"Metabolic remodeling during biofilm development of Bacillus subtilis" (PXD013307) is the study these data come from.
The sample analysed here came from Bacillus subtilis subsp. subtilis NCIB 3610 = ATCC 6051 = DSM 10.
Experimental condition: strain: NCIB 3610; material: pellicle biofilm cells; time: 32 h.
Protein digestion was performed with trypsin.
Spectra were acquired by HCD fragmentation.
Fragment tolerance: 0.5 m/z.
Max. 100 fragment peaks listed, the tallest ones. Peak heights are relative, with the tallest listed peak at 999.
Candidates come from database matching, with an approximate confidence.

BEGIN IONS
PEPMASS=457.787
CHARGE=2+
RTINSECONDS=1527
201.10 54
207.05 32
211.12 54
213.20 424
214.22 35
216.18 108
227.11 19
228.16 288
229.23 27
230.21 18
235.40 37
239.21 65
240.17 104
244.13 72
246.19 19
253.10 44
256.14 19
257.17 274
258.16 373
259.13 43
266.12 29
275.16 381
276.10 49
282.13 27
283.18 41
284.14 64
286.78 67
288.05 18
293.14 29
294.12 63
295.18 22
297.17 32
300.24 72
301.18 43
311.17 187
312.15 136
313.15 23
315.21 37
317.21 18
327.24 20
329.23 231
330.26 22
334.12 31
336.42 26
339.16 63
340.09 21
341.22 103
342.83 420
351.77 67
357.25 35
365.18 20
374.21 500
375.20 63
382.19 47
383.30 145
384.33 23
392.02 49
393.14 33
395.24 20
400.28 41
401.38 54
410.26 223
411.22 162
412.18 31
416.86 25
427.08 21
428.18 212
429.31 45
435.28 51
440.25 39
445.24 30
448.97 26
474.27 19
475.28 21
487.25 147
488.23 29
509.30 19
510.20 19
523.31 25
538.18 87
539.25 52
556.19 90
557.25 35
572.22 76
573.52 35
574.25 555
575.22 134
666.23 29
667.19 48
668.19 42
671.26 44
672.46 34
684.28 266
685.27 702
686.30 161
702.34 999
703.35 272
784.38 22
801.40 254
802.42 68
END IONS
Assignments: [(213.20, "b2"), (257.17, "y2-H2O"), (275.16, "y2"), (341.22, "b3"), (342.83, "y6-H2O^2"), (374.21, "y3"), (375.20, "y3 iso1"), (410.26, "b4-H2O"), (428.18, "b4"), (429.31, "b4 iso1"), (487.25, "y4"), (488.23, "y4 iso1"), (523.31, "b5-H2O"), (574.25, "y5"), (575.22, "y5 iso1"), (702.34, "y6"), (703.35, "y6 iso1"), (784.38, "y7-NH3"), (801.40, "y7"), (802.42, "y7 iso1")]
Likeliest peptide: LVQSIVQK, 99%
Monoisotopic mass: 913.5597 Da | Cleavages seen: 6 of 7 | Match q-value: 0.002 | Organism: Bacillus subtilis | Observed mass: 913.559 Da | Residues whose order the peaks leave open: Q7-K8